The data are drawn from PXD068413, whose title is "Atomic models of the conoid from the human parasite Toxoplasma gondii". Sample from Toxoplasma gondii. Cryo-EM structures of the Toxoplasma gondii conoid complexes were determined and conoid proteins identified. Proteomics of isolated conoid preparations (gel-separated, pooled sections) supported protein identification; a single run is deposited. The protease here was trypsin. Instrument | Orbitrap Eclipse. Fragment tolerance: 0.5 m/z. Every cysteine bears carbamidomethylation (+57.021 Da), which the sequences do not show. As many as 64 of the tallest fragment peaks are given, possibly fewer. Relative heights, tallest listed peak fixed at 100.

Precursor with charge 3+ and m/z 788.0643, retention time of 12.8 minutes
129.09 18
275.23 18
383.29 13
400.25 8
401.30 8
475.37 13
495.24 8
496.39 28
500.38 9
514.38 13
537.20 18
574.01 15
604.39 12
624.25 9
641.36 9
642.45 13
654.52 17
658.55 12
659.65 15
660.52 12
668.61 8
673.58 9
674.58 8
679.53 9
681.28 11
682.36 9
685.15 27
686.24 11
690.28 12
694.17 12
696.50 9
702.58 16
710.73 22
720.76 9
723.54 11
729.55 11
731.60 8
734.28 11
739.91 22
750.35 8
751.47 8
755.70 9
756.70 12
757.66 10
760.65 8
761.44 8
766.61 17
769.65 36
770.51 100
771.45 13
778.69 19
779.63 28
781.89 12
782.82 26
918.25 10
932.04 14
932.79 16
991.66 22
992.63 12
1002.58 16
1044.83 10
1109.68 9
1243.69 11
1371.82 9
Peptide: IREQGSQVESEKPHQEPQQK (high)
Molecular formula: C98H160N32O36
Calculated mass: 2361.1673 Da
Precursor error: +1.6 ppm
Intensity explained: 17%
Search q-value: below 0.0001
Protein: Transmembrane protein (TGME49_313070, S8GC70)
Protein positions: 211-230
Organism: Toxoplasma gondii
Observed mass: 2361.171 Da
Peak annotations: [(275.23, "y2"), (400.25, "b7++"), (496.39, "y8++"), (500.38, "y4"), (514.38, "b9++"), (668.61, "y11++"), (932.04, "b16++"), (991.66, "y8"), (992.63, "y8 isotope"), (1044.83, "b18++"), (1243.69, "b11"), (1371.82, "b12")]